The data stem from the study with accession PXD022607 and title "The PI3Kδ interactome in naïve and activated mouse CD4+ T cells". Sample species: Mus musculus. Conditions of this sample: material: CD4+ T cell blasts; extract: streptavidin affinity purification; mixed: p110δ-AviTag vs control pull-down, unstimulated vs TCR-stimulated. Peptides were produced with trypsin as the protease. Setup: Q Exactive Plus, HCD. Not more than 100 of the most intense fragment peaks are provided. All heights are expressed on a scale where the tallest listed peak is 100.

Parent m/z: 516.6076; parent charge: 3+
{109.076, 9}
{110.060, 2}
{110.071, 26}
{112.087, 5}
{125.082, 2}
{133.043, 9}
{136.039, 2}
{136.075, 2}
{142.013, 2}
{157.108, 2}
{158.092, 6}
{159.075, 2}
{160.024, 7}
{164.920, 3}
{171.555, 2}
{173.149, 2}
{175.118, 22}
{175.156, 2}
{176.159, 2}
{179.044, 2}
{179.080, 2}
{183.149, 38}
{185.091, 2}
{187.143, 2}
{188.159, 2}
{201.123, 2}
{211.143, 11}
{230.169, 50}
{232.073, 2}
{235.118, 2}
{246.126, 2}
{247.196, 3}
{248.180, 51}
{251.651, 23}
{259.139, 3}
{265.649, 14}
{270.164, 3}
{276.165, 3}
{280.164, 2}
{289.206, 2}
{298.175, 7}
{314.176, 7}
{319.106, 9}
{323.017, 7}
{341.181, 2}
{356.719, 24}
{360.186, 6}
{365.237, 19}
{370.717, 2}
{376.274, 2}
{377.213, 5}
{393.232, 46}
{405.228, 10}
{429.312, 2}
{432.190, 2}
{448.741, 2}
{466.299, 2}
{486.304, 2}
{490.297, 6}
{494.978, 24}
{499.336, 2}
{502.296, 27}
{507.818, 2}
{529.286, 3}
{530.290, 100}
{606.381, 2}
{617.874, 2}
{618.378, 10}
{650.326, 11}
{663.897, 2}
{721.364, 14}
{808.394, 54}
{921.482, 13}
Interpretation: [TMT6plex]-YHPLSAC[Carbamidomethyl]LTTR
Confidence: near certain
PTMs: a TMT 6/10/11-plex tag on the N-terminus and carbamidomethylation on C7; Chemical formula: C65[13C]4H111N18[15N]O19S; Calculated monoisotopic mass: 1546.8129 Da; Precursor error: -7.7 ppm; Share of listed intensity explained: 71%; Cleavages seen: 10 of 10; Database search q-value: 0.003; From protein: MMS19 nucleotide excision repair protein homolog (Mms19, Q9D071); Organism: Mus musculus; Observed mass: 1546.801 Da
Identified fragments: 110.07 = imm. H | 112.09 = imm. R-NH3 | 133.04 = imm. C(cam) | 136.08 = imm. Y | 157.11 = y1-H2O | 158.09 = y1-NH3 | 159.08 = internal SA | 175.12 = y1 | 183.15 = internal PL-CO | 201.12 = internal LS | 211.14 = internal PL | 230.17 = tag ion | 232.07 = internal AC[Carbamidomethyl] | 235.12 = internal HP | 259.14 = y2-NH3 | 265.65 = b2 2+ | 276.17 = y2 | 280.16 = internal PLS-H2O | 298.18 = internal PLS | 314.18 = b3 2+ | 319.11 = internal SAC[Carbamidomethyl] | 360.19 = y3-NH3 | 365.24 = a1 | 370.72 = b4 2+ | 377.21 = y3 | 393.23 = b1 | 405.23 = b5-H2O 2+ | 432.19 = internal LSAC[Carbamidomethyl] | 490.30 = y4 | 502.30 = a2 | 530.29 = b2 | 650.33 = y5 | 721.36 = y6 | 808.39 = y7 | 921.48 = y8